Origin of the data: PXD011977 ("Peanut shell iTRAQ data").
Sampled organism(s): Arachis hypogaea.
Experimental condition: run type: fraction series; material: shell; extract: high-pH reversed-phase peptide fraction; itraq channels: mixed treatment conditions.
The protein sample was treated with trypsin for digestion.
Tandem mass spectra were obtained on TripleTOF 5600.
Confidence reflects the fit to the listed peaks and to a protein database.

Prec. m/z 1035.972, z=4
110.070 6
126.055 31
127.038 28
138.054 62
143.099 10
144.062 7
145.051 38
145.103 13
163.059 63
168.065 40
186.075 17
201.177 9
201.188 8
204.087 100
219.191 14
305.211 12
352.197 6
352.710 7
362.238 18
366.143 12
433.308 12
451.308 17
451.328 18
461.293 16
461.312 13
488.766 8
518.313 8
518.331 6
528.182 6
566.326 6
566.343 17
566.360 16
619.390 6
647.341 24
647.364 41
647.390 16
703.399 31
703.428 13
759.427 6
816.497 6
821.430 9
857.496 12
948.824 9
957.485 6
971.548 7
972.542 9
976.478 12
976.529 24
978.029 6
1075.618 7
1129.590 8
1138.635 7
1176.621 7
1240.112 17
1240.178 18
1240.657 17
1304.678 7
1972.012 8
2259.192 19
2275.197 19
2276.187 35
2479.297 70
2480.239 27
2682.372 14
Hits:
1. (itraq8)-GVGEPLN(HexNAc2Hex9)ETVC(cam)IHDK(itraq8) (good)
Intensity explained: 49%
Measured neutral mass: 4139.859 Da
Assignments: {"110.070": "imm(H)", "138.054": "HexNAc fragment", "168.065": "HexNAc-2H2O", "186.075": "HexNAc-H2O", "204.087": "HexNAc", "362.238": "b1", "366.143": "HexHexNAc", "433.308": "a2", "461.312": "b2", "488.766": "y5++", "518.331": "b3", "566.343": "y2", "647.364": "b4", "703.399": "y3", "816.497": "y4", "857.496": "b6", "948.824": "Y3+++", "971.548": "b7", "976.529": "y5", "1176.621": "y7", "2276.187": "Y0", "2479.297": "Y1", "2682.372": "Y2"}